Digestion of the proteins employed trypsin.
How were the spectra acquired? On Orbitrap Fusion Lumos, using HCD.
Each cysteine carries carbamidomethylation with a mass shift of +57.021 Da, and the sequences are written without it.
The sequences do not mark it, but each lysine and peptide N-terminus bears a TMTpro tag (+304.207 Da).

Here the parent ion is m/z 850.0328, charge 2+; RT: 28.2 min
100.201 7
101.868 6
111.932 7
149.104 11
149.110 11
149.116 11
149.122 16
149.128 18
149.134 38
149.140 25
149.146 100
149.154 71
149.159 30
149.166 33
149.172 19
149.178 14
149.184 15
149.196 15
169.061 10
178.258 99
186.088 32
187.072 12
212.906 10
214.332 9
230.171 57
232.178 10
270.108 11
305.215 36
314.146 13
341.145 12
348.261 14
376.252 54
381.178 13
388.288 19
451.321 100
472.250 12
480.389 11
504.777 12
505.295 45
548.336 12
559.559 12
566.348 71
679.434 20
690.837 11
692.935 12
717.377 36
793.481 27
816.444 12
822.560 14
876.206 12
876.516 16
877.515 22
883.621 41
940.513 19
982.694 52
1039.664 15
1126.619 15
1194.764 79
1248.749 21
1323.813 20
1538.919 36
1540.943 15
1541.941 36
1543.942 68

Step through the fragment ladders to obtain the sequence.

With a charge of 2+, the precursor at m/z 850.0328 amounts to 1698.051 Da as a neutral molecule.

y series, read from the C-terminus, starting from water plus a proton (19.018):
y1 451.321: +432.303 = K(+304.21)
y2 883.621: +432.300 = K(+304.21)
y3 982.694: +99.073 = V
y5 1194.764: +212.070 = maybe D + P; order not shown
y6 1323.813: +129.049 = E
Remainder from the last y ion to MH+: 375.25 = A with the terminal +304.21

Reading the b ions from the N-terminus, with a proton (1.007) as the start:
b1 376.252: +375.245 = A with the terminal +304.21
b2 505.295: +129.043 = E
b4 717.377: +212.082 = maybe D + P; order not shown
b5 816.444: +99.067 = V
b6 1248.749: +432.305 = K(+304.21)
From the last b ion to the whole peptide (MH+ - H2O): 432.30 = K(+304.21)

Together the steps give AE(212.082 Da)VKK, with each open stretch written as its mass.

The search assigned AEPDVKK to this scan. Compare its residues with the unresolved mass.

212.082 Da is PD, whose residues add up to 212.080.
Its calculated mass is 1698.050 Da, and the precursor gives 1698.051.

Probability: 95%
Ions assigned: 305.22 is intact tag | 348.26 is a1 | 376.25 is b1 | 451.32 is y1 | 505.30 is b2 | 717.38 is b4 | 816.44 is b5 | 883.62 is y2 | 982.69 is y3 | 1194.76 is y5 | 1248.75 is b6 | 1323.81 is y6